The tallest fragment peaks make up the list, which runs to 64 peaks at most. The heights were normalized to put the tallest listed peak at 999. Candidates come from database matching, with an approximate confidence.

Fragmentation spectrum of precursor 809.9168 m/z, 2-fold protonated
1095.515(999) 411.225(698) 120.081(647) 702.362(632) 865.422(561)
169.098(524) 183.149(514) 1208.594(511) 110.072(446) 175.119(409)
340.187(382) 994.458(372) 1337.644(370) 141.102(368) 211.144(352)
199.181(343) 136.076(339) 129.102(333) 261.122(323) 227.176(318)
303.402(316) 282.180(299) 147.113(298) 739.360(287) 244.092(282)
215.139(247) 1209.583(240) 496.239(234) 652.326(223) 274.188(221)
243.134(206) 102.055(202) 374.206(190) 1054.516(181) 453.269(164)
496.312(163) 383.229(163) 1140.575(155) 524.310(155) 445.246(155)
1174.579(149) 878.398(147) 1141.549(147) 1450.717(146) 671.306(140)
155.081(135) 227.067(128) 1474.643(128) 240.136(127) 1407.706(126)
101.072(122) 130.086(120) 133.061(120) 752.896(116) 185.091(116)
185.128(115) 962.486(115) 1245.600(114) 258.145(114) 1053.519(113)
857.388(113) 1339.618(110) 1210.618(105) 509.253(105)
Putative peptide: APLEITEYPCVEVR
Posterior probability: 90%
Alternative assignments: none
Mods: none; Calculated mass: 1617.8072 Da; Error: +7.3 ppm; Intensity explained: 46%; Bonds covered: 9 of 13; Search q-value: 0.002; Precursor neutral mass: 1617.819 Da; Residues the ladder does not order: A1-P2, P9-E12
Marked peaks:
1095.515(999) [y9] 411.225(698) [b4] 120.081(647) [?] 702.362(632) [y6] 865.422(561) [y7]
169.098(524) [b2] 183.149(514) [?] 1208.594(511) [y10] 110.072(446) [?] 175.119(409) [y1]
340.187(382) [internal-PLE] 994.458(372) [y8] 1337.644(370) [y11] 141.102(368) [a2] 211.144(352) [?]
199.181(343) [?] 136.076(339) [imm. Y] 129.102(333) [?] 261.122(323) [?] 227.176(318) [?]
303.402(316) [?] 282.180(299) [b3] 147.113(298) [?] 739.360(287) [?] 244.092(282) [?]
215.139(247) [?] 1209.583(240) [?] 496.239(234) [?] 652.326(223) [?] 274.188(221) [y2]
243.134(206) [?] 102.055(202) [imm. E] 374.206(190) [?] 1054.516(181) [?] 453.269(164) [internal-PLEI]
496.312(163) [a5] 383.229(163) [a4] 1140.575(155) [?] 524.310(155) [b5] 445.246(155) [?]
1174.579(149) [?] 878.398(147) [?] 1141.549(147) [?] 1450.717(146) [y12] 671.306(140) [?]
155.081(135) [?] 227.067(128) [?] 1474.643(128) [?] 240.136(127) [?] 1407.706(126) [?]
101.072(122) [?] 130.086(120) [?] 133.061(120) [?] 752.896(116) [?] 185.091(116) [?]
185.128(115) [?] 962.486(115) [?] 1245.600(114) [?] 258.145(114) [?] 1053.519(113) [?]
857.388(113) [?] 1339.618(110) [?] 1210.618(105) [?] 509.253(105) [?]

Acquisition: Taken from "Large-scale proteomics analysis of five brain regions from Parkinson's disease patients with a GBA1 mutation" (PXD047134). Sample species: Homo sapiens. Non-targeted proteomics of post-mortem brain tissue from Parkinson's disease patients with a GBA1 mutation, idiopathic Parkinson's disease patients and matched controls. The study asks how protein levels and pathways differ between these groups across five brain regions. Sample conditions: material: brain tissue; clinical group: idiopathic Parkinson's disease. The digesting enzyme was trypsin. Acquisition details: instrument Q Exactive HF, fragmentation HCD.